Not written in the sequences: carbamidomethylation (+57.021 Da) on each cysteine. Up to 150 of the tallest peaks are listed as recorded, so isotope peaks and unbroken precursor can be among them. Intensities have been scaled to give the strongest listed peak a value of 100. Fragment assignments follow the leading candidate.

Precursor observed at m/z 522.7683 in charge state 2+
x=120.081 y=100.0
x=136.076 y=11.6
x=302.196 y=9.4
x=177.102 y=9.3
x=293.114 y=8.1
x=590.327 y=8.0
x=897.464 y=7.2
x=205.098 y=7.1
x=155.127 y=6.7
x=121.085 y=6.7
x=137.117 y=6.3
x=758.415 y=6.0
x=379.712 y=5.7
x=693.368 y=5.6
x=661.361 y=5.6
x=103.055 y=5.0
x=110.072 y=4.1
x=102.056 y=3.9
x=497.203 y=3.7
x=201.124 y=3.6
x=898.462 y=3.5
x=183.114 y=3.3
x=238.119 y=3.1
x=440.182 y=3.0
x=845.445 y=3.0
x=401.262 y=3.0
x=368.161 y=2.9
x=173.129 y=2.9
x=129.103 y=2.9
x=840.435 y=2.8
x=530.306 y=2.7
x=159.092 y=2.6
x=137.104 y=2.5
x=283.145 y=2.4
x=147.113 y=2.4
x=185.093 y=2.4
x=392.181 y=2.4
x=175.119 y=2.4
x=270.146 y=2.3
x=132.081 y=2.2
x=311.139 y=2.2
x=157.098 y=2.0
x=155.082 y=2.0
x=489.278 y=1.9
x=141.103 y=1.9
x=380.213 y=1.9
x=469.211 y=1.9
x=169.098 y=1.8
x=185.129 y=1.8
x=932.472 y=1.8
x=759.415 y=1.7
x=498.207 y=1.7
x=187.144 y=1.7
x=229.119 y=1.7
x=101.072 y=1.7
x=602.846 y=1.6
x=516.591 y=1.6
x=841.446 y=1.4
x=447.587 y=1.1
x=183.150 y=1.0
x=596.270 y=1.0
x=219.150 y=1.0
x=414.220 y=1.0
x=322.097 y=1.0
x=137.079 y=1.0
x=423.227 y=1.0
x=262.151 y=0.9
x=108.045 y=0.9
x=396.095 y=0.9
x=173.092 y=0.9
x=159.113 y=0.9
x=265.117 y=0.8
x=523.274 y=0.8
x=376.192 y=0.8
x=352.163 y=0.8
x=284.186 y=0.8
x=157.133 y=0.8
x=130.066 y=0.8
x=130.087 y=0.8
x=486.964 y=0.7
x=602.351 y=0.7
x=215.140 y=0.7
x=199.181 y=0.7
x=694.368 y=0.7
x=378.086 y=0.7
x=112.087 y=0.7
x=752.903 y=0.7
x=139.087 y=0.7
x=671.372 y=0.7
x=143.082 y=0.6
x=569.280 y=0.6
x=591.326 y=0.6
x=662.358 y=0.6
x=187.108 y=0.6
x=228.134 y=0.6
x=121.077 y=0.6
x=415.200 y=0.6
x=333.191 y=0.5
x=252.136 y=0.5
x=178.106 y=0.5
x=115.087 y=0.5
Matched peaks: 155.127 = y1 +K[Label:13C(6)15N(2)] | 302.196 = y2 +F | 401.262 = y3 +V | 530.306 = y4 +E | 693.368 = y5 +Y | 840.435 = y6 +F | 897.464 = y7 +G | 205.098 = b2 +FG | 352.163 = b3 +F | 137.117 = y1-18 | 284.186 = y2-18 | 177.102 = a2 | 201.124 = int(EV-28) | 229.119 = int(EV) | 265.117 = int(YE-28) | 283.145 = int(FY-28) | 293.114 = int(YE) | 311.139 = int(FY) | 368.161 = int(GFY) | 392.181 = int(YEV) | 440.182 = int(FYE) | 497.203 = int(GFYE) | 102.056 = immonium E | 120.081 = immonium F | 136.076 = immonium Y | 121.085 = immonium F isotope | 137.079 = immonium Y isotope | 178.106 = a2 isotope | 498.207 = int(GFYE) isotope | 694.368 = y5 isotope | 898.462 = y7 isotope
Best hit: FGFYEVFK[Label:13C(6)15N(2)]
Match probability: 99%
Modifications: a heavy SILAC label on K8; Formula: C48[13C]6H69N7[15N]2O12; Theoretical neutral mass: 1043.5208 Da; Share of listed intensity explained: 65%; Cleavages seen: 7 of 7; Source protein: Solute carrier family 25 member 3 (SLC25A3, Q00325); Protein positions: 138-145; Precursor neutral mass: 1043.522 Da

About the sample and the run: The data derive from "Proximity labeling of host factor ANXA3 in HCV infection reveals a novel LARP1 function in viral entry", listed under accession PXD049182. SILAC-labeled Huh7.5 cells, biotin labeling, streptavidin pull-down of mixed light/heavy lysates, SDS-PAGE and in-gel trypsin digestion; nanoAcquity C18 60 min gradient, Q Exactive DDA top15 HCD. Sample conditions: organism: Homo sapiens; hepatitis C virus; strain: Huh7.5; material: cell lysate streptavidin pull-down; extract: biotinylated proteins, streptavidin enrichment, in-gel trypsin digest. Digestion enzyme: trypsin. Setup: Q Exactive, HCD.